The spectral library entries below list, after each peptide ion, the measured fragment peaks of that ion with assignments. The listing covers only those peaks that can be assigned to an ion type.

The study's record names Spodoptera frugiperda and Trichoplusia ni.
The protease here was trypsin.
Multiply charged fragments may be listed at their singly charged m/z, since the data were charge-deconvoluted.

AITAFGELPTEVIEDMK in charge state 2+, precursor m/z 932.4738
120.081 61 F immonium
129.102 22 y(1)-18
130.087 11 y(1)-17
147.113 22 y(1)
157.134 46 a(2)
173.092 17 int TA
185.129 44 b(2)
197.128 21 int IT-18
199.108 12 int PT
201.123 11 int EV-28
205.098 10 int FG
211.144 9 int LP
215.139 11 int IT
219.114 9 int AF
229.118 10 int EV
243.134 11 int EL
268.166 64 b(3)-18
278.153 23 y(2)
286.176 41 b(3)
320.161 16 int TAF
328.150 19 int PTE
334.140 18 int FGE
339.203 42 b(4)-18
357.213 15 b(4)
393.180 10 y(3)
427.219 31 int PTEV
447.223 8 int FGEL
522.222 23 y(4)
540.307 17 int PTEVI
635.307 25 y(5)
672.337 12 b(7)-18
734.372 14 y(6)
1061.520 100 y(9)
1174.604 24 y(10)
1360.663 34 y(12)
1507.737 10 y(13)
Conf.: almost certain